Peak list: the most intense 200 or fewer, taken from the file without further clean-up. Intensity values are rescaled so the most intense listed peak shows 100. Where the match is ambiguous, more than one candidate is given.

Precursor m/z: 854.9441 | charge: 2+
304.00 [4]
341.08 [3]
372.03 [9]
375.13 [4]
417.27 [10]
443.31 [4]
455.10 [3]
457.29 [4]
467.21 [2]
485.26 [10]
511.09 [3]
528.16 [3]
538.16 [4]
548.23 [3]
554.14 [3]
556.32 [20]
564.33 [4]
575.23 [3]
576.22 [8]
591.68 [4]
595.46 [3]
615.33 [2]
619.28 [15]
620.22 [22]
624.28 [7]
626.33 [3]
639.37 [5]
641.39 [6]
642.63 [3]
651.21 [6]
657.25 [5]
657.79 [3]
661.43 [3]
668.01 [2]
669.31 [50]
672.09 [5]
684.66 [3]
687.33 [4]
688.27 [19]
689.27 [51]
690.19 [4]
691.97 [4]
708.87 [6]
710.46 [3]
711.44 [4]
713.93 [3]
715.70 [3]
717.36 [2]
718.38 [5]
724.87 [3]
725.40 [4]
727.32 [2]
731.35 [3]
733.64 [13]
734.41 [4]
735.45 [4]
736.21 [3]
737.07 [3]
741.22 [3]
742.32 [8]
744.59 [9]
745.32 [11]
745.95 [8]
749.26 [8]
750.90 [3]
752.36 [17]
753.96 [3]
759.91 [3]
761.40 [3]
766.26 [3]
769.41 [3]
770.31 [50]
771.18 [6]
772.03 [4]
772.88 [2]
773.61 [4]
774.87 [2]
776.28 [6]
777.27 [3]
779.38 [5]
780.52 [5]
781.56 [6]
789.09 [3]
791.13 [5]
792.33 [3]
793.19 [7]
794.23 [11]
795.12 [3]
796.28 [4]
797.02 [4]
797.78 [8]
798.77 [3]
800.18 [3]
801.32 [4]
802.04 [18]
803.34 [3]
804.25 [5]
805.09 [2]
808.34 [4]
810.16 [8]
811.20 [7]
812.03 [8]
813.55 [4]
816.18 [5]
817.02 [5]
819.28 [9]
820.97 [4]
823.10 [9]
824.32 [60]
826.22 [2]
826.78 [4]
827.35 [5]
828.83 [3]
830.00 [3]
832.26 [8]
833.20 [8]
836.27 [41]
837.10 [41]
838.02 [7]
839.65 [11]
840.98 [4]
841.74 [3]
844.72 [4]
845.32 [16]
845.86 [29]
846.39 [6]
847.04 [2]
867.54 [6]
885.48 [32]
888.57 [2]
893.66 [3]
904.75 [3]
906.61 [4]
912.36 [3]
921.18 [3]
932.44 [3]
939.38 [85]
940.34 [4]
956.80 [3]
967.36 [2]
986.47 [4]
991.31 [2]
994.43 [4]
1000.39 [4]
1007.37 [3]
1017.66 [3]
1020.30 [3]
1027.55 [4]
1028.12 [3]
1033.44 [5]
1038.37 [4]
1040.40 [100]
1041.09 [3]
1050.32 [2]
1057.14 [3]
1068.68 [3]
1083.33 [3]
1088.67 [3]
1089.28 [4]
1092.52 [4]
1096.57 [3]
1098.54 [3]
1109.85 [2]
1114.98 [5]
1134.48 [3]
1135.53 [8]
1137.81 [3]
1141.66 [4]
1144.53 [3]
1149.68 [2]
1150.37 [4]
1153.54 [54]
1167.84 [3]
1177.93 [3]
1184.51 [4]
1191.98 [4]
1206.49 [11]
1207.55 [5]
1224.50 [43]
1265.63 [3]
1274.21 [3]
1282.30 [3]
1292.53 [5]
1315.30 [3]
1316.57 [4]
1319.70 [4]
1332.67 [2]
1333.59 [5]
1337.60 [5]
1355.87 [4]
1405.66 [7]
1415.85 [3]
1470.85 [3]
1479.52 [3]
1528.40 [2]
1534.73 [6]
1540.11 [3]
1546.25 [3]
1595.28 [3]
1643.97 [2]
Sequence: NVSAAIPSSIHGSANQR (confidence 0.65)
Precursor neutral mass: 1707.874 Da
What each peak is:
* 417.27 = y3+
* 575.23 = y5+
* 769.41 = y7+
* 485.26 = y9++
* 1153.54 = y11+
* 669.31 = y13++
* 372.03 = b4+
* 443.31 = b5+
* 556.32 = b6+
* 827.35 = b9+
* 1534.73 = b16+
* 752.36 = y7-NH3+
* 1135.53 = y11-H2O+
* 845.86 = precursor-H2O++

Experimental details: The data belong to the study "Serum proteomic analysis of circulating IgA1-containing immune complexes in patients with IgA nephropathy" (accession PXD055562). The sample under study is from Homo sapiens. The sample: material: blood serum; extract: monomeric IgA1 fraction. Proteolytic enzyme: trypsin. Run on LTQ Orbitrap Velos. Fragments were measured at unit resolution, so match them within 0.5 m/z.